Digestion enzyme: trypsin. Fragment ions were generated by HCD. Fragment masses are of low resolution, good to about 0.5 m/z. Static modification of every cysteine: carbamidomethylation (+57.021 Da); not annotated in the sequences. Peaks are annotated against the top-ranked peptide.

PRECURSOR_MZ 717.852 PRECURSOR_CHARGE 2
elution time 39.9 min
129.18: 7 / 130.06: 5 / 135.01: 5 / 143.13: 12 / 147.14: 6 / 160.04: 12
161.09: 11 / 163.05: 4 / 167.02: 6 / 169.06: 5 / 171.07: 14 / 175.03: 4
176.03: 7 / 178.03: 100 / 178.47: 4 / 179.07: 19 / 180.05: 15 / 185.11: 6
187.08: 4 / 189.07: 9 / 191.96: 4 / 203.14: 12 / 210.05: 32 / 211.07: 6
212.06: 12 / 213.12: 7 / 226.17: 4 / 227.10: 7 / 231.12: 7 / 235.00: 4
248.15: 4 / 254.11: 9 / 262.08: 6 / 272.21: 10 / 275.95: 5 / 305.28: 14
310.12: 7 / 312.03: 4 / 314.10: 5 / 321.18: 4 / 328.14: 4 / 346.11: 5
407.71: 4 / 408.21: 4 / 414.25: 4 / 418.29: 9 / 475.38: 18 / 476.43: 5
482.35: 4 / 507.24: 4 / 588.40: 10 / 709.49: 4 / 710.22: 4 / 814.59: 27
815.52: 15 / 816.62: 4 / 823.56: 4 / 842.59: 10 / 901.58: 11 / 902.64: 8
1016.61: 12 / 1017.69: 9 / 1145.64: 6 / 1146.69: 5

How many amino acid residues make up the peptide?
14 amino acid residues.

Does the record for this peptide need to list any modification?
None.

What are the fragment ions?
y1 +K 147.14 | y2 +T 248.15 | y3 +G 305.28 | y4 +I 418.29 | y5 +G 475.38 | y6 +L 588.40 | y8 +PE 814.59 | y9 +S 901.58 | y10 +D 1016.61 | y11 +E 1145.64 | b2 +ST 189.07 | y1-H2O 129.18 | y2-NH3 231.12 | b2-H2O 171.07 | b3-H2O 272.21 | y5 M+1 476.43 | y8 M+1 815.52 | y9 M+1 902.64 | y10 M+1 1017.69 | y11 M+1 1146.69

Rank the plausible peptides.
STTEDSPELGIGTK
Match confidence: near certain
Close rivals: -

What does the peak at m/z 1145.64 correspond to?
That peak, m/z 1145.64, is y11: the last 11 residues (EDSPELGIGTK), charge 1+.

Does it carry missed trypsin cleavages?
Count: 0.